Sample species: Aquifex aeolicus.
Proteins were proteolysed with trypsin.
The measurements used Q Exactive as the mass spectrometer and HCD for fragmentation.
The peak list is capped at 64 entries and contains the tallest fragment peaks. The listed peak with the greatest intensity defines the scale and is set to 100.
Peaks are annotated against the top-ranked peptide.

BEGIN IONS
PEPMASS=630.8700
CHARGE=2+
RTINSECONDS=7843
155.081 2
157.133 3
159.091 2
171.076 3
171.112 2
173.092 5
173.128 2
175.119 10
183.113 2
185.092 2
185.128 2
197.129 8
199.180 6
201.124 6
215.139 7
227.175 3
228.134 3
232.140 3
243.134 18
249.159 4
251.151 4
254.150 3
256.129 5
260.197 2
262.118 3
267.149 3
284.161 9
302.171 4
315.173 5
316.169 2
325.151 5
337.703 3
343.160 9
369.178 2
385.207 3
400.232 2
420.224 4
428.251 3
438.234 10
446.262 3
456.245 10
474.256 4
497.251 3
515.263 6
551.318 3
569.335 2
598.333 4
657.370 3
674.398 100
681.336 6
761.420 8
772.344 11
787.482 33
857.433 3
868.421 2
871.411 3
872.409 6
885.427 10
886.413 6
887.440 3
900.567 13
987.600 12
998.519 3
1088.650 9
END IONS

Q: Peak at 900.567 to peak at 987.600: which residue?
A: The spacing comes out at 87.033. That corresponds to serine (S), residue mass 87.032.

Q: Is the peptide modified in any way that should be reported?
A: No reportable modification.

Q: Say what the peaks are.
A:
* 175.119 = y1 +R
* 674.398 = y6
* 337.703 = y6 2+
* 787.482 = y7 +I
* 900.567 = y8 +L
* 987.600 = y9 +S
* 1088.650 = y10 +T
* 173.092 = b2 +AT
* 474.256 = b5 +TSL
* 657.370 = y6-NH3
* 155.081 = b2-H2O
* 256.129 = b3-H2O
* 343.160 = b4-H2O
* 456.245 = b5-H2O
* 569.335 = b6-H2O
* 446.262 = a5
* 157.133 = LA-CO internal
* 173.128 = SL-CO internal
* 183.113 = SL-H2O internal
* 185.128 = LA internal
* 199.180 = LI-CO internal
* 201.124 = SL internal
* 227.175 = LI internal
* 284.161 = TSL-H2O internal
* 302.171 = TSL internal

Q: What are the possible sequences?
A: ATTSLIPAFLAR (prob. 99%)

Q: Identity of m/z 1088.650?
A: Peak at m/z 1088.650, assigned y10: the last 10 residues (TSLIPAFLAR), charge 1+.

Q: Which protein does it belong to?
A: Ferrous iron transport protein B (feoB, O67296), residues 548 to 559.

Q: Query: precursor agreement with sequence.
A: The theoretical m/z is 630.8692, which gives an error of +1.3 ppm.

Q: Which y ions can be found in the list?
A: y1, y6, y7, y8, y9 and y10.